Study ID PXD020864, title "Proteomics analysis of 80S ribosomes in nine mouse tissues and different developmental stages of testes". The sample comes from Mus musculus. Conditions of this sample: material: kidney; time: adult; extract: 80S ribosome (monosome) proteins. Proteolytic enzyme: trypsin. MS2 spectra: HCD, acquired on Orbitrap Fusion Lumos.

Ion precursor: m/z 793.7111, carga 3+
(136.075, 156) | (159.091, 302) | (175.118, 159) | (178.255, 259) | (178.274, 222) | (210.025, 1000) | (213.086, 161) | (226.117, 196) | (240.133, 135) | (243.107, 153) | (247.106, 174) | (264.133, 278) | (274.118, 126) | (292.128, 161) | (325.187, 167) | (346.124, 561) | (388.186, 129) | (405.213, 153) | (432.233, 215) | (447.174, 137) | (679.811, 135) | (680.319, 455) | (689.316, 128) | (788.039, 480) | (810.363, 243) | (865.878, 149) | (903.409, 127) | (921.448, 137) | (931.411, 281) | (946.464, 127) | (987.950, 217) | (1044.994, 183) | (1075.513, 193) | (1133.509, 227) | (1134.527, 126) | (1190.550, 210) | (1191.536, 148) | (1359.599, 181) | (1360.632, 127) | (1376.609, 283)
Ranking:
* QYLLNQGWWDEEQEKAWR	very strong
Modified residues: none
Theoretical neutral mass: 2378.1080 Da
Mass error: +1.5 ppm
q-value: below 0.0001
Neutral mass: 2378.111 Da
Order taken from the database: Q1-Y2, N5-Q6, G7-W8, E12-K15, A16-W17
Assigned peaks: 788.039 precursor-NH3+++, 159.091 W immonium, 1376.609 y10, 931.411 y14++, 264.133 a2, 810.363 y12++, 987.950 y15++, 432.233 y3, 1190.550 y9, 1075.513 y8, 1359.599 y10-NH3, 292.128 b2, 175.118 y1, 136.075 Y immonium, 243.107 int. NQ, 405.213 b3, 865.878 y13-NH3++, 679.811 y10-H2O++, 388.186 b3-NH3, 946.464 y7, 274.118 b2-H2O